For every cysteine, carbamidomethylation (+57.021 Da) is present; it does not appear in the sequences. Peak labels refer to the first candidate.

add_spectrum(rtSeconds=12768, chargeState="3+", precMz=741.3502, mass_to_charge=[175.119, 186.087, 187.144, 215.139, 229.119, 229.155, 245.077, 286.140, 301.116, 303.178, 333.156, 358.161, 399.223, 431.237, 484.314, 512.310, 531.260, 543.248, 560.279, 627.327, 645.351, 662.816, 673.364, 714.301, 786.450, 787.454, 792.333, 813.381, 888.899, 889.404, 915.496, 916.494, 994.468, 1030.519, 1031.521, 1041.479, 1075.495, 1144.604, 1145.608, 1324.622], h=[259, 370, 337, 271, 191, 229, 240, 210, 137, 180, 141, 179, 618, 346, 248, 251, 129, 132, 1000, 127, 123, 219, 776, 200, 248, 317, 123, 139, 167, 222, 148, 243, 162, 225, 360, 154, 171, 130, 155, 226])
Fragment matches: 813.381: y6, 1041.479: y8, 1324.622: y10, 662.816: y10²⁺, 186.087: b2, 714.301: b8, 531.260: y4-H2O
Suggested sequence: QGAAEADALAPWDITYWSEK
Certainty: probable
Next best: none close
PTMs: none; Precursor mass error: -1.8 ppm; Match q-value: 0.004; Measured neutral mass: 2221.029 Da

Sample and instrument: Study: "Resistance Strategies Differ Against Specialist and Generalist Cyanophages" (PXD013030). Sample conditions: organism: Synechococcus; treatment: cyanophage infection. Proteolytic enzyme: trypsin. Fragmentation: HCD; instrument: Q Exactive.